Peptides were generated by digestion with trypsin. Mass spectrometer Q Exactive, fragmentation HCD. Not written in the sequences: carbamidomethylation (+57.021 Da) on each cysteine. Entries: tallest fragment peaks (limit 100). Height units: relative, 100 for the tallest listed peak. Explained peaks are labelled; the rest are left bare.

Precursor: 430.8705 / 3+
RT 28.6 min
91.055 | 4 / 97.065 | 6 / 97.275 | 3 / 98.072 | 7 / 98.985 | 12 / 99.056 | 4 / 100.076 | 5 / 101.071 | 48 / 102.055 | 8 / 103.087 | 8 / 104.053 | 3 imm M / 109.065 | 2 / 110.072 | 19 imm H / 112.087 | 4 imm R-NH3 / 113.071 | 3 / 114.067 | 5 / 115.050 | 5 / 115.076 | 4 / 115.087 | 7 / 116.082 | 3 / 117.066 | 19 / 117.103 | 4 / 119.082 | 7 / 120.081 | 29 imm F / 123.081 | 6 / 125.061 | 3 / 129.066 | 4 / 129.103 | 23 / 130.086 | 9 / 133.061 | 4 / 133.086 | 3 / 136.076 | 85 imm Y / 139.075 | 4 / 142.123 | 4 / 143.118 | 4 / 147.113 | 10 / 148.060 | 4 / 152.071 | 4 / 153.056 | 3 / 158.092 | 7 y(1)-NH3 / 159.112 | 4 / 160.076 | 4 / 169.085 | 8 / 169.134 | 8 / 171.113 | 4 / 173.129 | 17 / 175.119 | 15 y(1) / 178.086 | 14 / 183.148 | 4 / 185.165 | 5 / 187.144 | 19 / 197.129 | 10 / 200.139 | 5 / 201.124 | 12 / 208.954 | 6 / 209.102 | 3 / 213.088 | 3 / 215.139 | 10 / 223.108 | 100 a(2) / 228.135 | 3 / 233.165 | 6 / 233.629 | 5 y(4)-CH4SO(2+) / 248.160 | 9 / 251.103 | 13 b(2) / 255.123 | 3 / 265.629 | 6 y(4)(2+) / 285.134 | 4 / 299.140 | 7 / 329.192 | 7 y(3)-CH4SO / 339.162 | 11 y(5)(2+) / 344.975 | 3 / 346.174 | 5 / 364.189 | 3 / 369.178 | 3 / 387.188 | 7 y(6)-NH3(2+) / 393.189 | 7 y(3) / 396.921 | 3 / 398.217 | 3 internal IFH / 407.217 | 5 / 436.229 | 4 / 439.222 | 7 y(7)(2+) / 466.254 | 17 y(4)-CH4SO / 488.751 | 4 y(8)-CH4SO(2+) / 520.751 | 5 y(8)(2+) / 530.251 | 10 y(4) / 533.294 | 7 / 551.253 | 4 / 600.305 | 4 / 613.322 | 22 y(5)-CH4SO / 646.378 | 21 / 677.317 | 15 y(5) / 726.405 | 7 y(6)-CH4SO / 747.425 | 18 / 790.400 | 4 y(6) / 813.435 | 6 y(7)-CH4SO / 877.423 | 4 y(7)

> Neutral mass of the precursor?
1289.590 Da = 3 × (m/z − 1.00728).

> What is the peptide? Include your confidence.
  SYYSIFHAM[Oxidation]R, 99%

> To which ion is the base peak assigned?
The signal at m/z 223.108 is annotated a(2): the first 2 residues (SY), charge 1+, minus CO.

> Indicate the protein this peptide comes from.
HEPN domain protein (ANACAC_02345, B0MF10, Anaerostipes caccae), residues 38 to 47.

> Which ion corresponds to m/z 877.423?
Ion y(7) is the peak at m/z 877.423: the last 7 residues (SIFHAMR), charge 1+.